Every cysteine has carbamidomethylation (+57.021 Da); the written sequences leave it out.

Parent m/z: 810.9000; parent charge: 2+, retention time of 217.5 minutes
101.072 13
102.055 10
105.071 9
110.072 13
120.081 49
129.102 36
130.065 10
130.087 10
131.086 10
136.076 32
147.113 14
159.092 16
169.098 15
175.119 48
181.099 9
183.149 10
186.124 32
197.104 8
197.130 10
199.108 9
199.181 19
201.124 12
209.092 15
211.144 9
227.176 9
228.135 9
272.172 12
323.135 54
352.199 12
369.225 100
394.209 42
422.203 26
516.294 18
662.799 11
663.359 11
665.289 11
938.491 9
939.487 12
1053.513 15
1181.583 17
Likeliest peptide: QPNVQDFQFFPPR isolated at M+1
Posterior probability: 0.80
Could also be: none
Measured neutral mass: 1619.785 Da (M+1 peak)
Peak labels: 369.225 [y3] | 323.135 [b3-NH3] | 120.081 [imm. F] | 175.119 [y1] | 422.203 [b4-NH3] | 516.294 [y4] | 1181.583 [y9] | 209.092 [b2-NH3] | 1053.513 [y8] | 101.072 [a1] | 272.172 [y2] | 939.487 [y7 iso1] | 352.199 [y3-NH3] | 663.359 [y5] | 665.289 [b6-NH3] | 228.135 [internal-VQ] | 938.491 [y7]

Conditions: The material is from Homo sapiens. Nuclear protein extraction from stimulated PBMCs, tryptic digestion, LC-MS/MS on a Q Exactive high-resolution mass spectrometer. Digestion: trypsin. Dissociation method: HCD.